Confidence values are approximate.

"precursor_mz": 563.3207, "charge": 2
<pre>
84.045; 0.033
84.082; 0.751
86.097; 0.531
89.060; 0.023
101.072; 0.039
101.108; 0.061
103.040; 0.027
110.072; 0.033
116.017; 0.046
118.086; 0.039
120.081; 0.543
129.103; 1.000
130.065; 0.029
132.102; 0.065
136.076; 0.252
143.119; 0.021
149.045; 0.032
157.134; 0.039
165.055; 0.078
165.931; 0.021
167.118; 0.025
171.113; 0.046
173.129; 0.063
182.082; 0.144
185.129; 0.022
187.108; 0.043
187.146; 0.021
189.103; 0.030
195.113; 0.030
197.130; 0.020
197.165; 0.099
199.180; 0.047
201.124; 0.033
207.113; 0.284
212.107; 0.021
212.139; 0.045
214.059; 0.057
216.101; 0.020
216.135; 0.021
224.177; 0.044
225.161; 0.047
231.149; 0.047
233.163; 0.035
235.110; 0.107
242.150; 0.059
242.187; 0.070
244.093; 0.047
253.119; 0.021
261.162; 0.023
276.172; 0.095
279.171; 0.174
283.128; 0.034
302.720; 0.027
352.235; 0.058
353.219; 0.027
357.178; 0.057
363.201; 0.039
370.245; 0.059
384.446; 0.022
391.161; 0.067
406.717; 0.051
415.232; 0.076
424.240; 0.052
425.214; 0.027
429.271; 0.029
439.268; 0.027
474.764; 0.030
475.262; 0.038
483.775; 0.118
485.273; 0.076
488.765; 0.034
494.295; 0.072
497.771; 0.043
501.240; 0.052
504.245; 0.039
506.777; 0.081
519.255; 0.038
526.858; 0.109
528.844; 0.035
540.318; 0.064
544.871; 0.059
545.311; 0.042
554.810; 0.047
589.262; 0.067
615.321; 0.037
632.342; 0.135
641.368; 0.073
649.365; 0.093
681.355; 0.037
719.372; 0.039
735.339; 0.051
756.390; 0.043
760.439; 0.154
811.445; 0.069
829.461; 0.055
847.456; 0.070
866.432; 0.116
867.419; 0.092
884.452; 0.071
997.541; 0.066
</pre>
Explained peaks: 132.10 y1 +L; 279.17 y2 +F; 494.30 y4 +KS; 641.37 y5 +F; 756.39 y6 +D; 884.45 y7 +Q; 997.54 y8 +L; 242.19 b2 +KL; 370.25 b3 +Q; 485.27 b4 +D; 632.34 b5 +F; 760.44 b6 +K; 424.24 b7^2+ +S; 497.77 b8^2+ +F; 261.16 y2-H2O; 867.42 y7-NH3; 224.18 b2-H2O; 225.16 b2-NH3; 352.24 b3-H2O; 353.22 b3-NH3; 615.32 b5-NH3; 829.46 b7-H2O; 415.23 b7-H2O^2+; 488.77 b8-H2O^2+; 101.11 a1; 554.81 parent-NH3^2+; 357.18 internal LQD; 363.20 internal FKS; 391.16 internal QDF; 504.25 internal LQDF; 519.26 internal QDFK; 84.05 immonium Q-NH3; 84.08 immonium K-NH3; 86.10 immonium L/I; 101.07 immonium Q; 120.08 immonium F
Match: KLQDFKSFL
Confidence: almost certain
PTMs: none | Chemical formula: C54H84N12O14 | Intensity explained: 46% | Bonds covered: 8 of 8 | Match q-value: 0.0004 | Source protein: Serine hydroxymethyltransferase, mitochondrial (SHMT2, P34897) | Order taken from the database: none

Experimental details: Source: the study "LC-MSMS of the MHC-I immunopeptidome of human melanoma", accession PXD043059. The sample is from Homo sapiens. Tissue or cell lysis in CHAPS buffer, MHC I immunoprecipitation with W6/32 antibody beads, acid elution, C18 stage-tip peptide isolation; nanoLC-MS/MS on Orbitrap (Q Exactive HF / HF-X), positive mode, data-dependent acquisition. There was no protease digestion in this experiment.